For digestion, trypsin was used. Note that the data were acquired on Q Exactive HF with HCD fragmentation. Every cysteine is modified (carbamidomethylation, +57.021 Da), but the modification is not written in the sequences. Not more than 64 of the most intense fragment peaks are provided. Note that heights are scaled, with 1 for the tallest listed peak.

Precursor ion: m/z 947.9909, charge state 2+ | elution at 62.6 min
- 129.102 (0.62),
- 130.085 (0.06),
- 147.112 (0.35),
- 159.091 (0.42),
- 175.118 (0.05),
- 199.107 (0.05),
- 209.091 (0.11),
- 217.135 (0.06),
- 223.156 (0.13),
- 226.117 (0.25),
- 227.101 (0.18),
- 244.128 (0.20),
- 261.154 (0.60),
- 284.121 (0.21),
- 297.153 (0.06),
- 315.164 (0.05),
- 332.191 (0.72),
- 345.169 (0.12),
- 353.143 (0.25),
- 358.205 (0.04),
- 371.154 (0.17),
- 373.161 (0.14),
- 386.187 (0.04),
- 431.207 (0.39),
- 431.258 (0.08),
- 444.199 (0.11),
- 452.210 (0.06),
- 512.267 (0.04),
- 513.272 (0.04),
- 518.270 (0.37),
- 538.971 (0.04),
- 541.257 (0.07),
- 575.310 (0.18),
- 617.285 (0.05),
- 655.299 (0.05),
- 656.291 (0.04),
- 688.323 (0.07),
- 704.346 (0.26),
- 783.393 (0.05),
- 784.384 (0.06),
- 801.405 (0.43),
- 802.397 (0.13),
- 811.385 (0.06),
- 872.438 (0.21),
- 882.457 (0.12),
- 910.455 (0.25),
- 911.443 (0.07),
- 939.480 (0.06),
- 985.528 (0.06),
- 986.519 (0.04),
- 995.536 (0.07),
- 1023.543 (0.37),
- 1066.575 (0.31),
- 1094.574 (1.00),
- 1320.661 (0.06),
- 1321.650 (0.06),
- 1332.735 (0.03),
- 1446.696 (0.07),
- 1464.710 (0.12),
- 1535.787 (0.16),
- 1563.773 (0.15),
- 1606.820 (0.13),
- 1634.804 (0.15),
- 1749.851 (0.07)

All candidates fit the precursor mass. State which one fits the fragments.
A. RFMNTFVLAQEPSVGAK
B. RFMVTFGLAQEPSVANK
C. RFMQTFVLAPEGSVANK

C; RFMQTFVLAPEGSVANK. b and y ions matched in the spectrum: 1 for A, 10 for B and 18 for C.

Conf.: 99%
Assignments:
- y1, 147.112
- y2, 261.154
- y3, 332.191
- y4, 431.258
- y6, 575.310
- y7, 704.346
- y8, 801.405
- y9, 872.438
- y10, 985.528
- b6, 811.385
- b7, 910.455
- b8, 1023.543
- b8 2+, 512.267
- b9, 1094.574
- b11, 1320.661
- b13, 1464.710
- b14, 1563.773
- b15, 1634.804
- y1-H2O, 129.102
- y1-NH3, 130.085
- y2-NH3, 244.128
- y3-NH3, 315.164
- y8-H2O, 783.393
- y8-NH3, 784.384
- y11-H2O, 1066.575
- b13-H2O, 1446.696
- a7, 882.457
- a8, 995.536
- a14, 1535.787
- a15, 1606.820
- precursor-NH3 2+, 939.480
- int PE-CO, 199.107
- int PE-H2O, 209.091
- int PE, 227.101
- int PEG, 284.121
- int PEGS, 371.154
- int PEGSVA, 541.257